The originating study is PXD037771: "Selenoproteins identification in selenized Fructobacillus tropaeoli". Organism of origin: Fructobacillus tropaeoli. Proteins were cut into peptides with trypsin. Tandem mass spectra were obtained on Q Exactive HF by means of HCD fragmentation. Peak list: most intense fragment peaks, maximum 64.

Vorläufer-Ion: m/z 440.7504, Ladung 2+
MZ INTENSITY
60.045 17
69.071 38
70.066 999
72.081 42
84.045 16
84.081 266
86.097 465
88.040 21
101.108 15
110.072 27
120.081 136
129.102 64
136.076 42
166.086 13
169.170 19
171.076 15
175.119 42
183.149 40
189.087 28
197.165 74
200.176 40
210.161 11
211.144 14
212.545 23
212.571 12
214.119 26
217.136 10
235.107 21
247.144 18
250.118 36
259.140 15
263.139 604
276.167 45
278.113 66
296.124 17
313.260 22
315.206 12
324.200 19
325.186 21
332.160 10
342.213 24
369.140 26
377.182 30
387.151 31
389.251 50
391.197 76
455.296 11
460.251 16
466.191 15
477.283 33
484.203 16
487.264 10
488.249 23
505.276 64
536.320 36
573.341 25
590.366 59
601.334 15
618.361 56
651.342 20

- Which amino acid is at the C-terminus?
  R (arginine).

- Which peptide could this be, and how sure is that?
  YVKVDTR 90%

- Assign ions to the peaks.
  72.081 = Imm-V, 84.081 = Imm-K-NH3, 88.040 = Imm-D, 101.108 = Imm-K, 136.076 = Imm-Y, 175.119 = y1, 259.140 = y2-NH3, 263.139 = b2, 276.167 = y2, 391.197 = y3, 601.334 = y5-NH3, 618.361 = y5

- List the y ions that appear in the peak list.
  y1, y2, y3 and y5.

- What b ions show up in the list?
  b2.